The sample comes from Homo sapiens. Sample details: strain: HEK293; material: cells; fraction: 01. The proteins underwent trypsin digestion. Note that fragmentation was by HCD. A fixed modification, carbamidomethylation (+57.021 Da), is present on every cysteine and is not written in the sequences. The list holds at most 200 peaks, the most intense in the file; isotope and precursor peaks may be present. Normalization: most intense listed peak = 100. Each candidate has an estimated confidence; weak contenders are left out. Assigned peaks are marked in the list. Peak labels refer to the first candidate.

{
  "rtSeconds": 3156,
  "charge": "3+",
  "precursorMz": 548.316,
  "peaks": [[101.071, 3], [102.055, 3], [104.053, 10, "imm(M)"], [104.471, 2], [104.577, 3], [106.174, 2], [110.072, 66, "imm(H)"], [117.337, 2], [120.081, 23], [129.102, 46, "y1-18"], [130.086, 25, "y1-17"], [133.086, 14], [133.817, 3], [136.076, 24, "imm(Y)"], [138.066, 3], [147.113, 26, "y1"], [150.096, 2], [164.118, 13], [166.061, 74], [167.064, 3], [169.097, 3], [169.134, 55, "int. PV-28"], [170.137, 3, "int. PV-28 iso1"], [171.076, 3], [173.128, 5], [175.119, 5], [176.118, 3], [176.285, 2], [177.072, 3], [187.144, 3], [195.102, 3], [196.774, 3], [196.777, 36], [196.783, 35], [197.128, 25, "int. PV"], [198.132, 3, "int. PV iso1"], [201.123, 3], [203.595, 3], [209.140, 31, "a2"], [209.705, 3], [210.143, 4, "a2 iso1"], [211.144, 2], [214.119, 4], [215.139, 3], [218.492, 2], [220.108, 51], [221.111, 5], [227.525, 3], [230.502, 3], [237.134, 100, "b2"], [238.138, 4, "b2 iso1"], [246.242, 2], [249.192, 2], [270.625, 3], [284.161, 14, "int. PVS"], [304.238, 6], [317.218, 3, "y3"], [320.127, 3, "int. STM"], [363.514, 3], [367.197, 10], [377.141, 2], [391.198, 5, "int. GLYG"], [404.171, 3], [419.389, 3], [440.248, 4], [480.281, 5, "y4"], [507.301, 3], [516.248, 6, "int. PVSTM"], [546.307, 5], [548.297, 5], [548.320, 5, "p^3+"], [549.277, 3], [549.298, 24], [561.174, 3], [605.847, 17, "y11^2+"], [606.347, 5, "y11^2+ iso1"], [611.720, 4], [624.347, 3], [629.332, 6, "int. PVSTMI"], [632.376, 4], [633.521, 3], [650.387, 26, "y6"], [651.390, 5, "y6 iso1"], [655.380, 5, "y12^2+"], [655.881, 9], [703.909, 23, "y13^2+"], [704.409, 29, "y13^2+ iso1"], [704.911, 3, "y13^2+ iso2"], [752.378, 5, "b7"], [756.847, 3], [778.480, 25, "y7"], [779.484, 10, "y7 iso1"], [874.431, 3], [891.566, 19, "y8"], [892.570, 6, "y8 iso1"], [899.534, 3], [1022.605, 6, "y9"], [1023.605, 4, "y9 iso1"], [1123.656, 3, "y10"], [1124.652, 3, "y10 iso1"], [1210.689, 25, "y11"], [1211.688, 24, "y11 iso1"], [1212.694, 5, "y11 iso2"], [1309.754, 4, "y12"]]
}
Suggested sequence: VHPVSTMIKGLYGIK
Confidence: 0.99
Modifications: none
Theoretical neutral mass: 1641.9276 Da
Explained intensity: 62%
Bonds covered: 11 of 14
Protein's organism: Homo sapiens
Measured neutral mass: 1641.926 Da